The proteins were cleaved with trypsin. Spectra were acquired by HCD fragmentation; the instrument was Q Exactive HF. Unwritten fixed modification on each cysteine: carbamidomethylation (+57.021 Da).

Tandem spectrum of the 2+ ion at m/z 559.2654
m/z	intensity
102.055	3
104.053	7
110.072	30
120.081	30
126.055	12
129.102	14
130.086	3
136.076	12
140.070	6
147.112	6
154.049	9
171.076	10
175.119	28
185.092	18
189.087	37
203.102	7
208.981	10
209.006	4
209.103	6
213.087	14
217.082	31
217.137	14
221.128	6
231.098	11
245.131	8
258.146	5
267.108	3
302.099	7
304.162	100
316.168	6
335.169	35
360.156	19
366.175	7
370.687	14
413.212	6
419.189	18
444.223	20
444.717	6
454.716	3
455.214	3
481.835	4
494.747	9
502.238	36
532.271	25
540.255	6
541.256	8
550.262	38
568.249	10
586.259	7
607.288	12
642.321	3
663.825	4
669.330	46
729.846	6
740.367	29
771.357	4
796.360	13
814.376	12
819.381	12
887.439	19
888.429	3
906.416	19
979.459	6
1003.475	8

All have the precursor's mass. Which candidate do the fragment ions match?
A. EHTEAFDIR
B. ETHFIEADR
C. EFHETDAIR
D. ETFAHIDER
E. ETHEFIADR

ETFAHIDER, option D.

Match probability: 99%
Assigned peaks: 102.055 (a1+), 110.072 (immonium H), 120.081 (immonium F), 175.119 (y1+), 203.102 (a2+), 209.103 (AH internal), 213.087 (b2-H2O+), 231.098 (b2+), 304.162 (y2+), 335.169 (y5++), 360.156 (b3-H2O+), 366.175 (HID internal), 370.687 (y6++), 419.189 (y3+), 444.223 (y7++), 494.747 (y8++), 532.271 (y4+), 550.262 (precursor-H2O++), 568.249 (b5-H2O+), 586.259 (b5+), 669.330 (y5+), 740.367 (y6+), 796.360 (b7-H2O+), 814.376 (b7+), 887.439 (y7+)